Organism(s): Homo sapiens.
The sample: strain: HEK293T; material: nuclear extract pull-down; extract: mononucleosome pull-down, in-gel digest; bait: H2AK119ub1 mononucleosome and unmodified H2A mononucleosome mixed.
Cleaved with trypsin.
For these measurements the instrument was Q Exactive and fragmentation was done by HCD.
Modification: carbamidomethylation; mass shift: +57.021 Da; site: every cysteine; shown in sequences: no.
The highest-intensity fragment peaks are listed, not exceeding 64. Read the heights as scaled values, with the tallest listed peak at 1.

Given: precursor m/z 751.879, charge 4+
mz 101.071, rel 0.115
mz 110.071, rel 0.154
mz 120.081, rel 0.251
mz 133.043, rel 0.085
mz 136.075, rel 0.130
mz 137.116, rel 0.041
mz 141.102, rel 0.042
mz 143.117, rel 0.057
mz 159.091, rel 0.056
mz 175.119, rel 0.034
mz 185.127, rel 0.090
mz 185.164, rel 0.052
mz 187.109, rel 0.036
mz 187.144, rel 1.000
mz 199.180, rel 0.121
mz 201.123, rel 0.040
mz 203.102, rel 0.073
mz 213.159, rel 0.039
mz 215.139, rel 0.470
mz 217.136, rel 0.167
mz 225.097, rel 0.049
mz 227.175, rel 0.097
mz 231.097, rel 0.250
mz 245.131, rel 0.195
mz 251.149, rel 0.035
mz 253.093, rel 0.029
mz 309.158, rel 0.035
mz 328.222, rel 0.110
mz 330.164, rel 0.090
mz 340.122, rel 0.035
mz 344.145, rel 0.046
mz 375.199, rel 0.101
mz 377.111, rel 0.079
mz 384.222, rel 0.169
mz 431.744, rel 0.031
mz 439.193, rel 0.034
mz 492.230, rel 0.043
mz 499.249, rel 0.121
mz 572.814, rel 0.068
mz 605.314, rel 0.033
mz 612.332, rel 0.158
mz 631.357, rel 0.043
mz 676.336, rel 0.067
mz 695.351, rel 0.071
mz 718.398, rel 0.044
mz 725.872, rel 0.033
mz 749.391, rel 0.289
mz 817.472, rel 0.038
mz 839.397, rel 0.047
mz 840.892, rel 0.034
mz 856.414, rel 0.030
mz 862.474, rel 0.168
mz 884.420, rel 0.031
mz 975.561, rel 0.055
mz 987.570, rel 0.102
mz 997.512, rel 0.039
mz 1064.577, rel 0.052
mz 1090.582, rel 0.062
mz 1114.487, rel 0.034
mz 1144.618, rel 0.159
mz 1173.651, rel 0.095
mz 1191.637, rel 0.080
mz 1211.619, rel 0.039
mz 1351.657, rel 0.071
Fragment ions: imm(Q) = 101.071, imm(H) = 110.071, imm(F) = 120.081, imm(C(cam)) = 133.043, y1 = 185.127, IV-CO internal = 185.164, VS internal = 187.109, a2 = 187.144, LL-CO internal = 199.180, IV internal = 213.159, b2 = 215.139, SH internal = 225.097, LL internal = 227.175, IH internal = 251.149, HD internal = 253.093, b3 = 328.222, TDI internal = 330.164, SHD internal = 340.122, LDD internal = 344.145, y6(2+) = 375.199, CTD internal = 377.111, y3 = 384.222, y7(2+) = 431.744, VSHD internal = 439.193, y4 = 499.249, y5 = 612.332, y11(2+) = 676.336, y12(2+) = 725.872, y6 = 749.391, y14(2+) = 840.892, y7 = 862.474, y8 = 975.561, b10 = 1064.577, y9 = 1090.582, y10 = 1191.637, y11 = 1351.657
Match: TLLIVSHDQGFLDDVCTDIIHLDAQR[+10.0083]
Estimated confidence: 99%
Competing matches: none
PTMs: a heavy SILAC label on R26; Molecular formula: C124[13C]6H208N32[15N]4O43S; Cleavages seen: 15 of 25; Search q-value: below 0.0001; Precursor neutral mass: 3003.487 Da; Stretches of unproven order: T1-L2, I4-G10, F11-L12, A24-Q25